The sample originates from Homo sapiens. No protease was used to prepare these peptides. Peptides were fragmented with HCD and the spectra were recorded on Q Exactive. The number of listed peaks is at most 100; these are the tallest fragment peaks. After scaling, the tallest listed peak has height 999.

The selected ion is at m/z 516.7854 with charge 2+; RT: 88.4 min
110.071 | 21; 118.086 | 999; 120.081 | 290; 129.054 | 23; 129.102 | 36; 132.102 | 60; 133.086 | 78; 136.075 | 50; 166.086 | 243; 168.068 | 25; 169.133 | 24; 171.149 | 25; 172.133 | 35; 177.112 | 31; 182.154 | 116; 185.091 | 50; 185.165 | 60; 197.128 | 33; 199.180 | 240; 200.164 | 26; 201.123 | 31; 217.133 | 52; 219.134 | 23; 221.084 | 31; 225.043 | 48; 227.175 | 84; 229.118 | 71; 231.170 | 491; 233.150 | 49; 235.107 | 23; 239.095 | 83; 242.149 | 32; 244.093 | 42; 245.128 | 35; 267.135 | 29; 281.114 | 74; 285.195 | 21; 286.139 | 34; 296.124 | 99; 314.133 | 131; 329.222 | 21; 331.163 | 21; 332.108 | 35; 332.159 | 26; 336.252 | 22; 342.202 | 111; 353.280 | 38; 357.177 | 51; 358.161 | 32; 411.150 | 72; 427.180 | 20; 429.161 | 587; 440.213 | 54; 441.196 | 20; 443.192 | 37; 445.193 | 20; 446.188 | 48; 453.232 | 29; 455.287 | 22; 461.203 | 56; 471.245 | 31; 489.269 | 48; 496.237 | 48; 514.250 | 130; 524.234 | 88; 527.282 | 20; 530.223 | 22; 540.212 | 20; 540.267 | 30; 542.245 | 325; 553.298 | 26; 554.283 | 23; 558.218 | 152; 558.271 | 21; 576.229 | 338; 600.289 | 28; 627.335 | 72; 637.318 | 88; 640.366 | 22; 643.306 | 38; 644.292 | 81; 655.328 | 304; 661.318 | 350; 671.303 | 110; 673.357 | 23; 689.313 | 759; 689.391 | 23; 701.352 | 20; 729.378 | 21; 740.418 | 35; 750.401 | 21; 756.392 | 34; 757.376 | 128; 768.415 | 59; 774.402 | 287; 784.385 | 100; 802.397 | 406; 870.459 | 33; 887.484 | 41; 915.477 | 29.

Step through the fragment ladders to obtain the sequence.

From precursor m/z 516.7854 and charge 2+, the neutral mass comes to 1031.556 Da.

Reading from the N-terminal end, the b series starts at a proton (1.007):
b2 245.128: +244.121 = a gap that fits F + P, or L/I + M (order open)
b3 332.159: +87.031 = S
b4 461.203: +129.044 = E
b5 576.229: +115.026 = D
b6 689.313: +113.084 = L/I
b7 802.397: +113.084 = L/I
b8 915.477: +113.080 = L/I
From the final b ion to the full peptide (MH+, water subtracted): 99.08 = V

These steps get as far as <244.121>SEDLLLV, leaving the gaps open. Leu and Ile weigh the same, so both are written L.

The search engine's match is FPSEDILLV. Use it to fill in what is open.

- FP: calculated 244.121, observed 244.121
Its calculated mass is 1031.554 Da, and the precursor gives 1031.556.

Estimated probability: 99%
Peak assignments: y1 118.09, b6 689.31, int. PSED 429.16, y2 231.17, b7 802.40, a6 661.32, b5 576.23, int. PSEDI 542.25, int. PSEDIL 655.33, Imm-F 120.08, a7 774.40, b5-H2O 558.22, int. PSE 314.13, int. DIL 342.20, b6-H2O 671.30, b7-H2O 784.39, int. PSE-H2O 296.12, b4 461.20, a2 217.13, a8 887.48, b4-H2O 443.19, b2 245.13, int. SED 332.11, int. EDI 358.16, int. EDIL 471.25, b8 915.48, b3 332.16, int. DILL 455.29, int. SEDI 445.19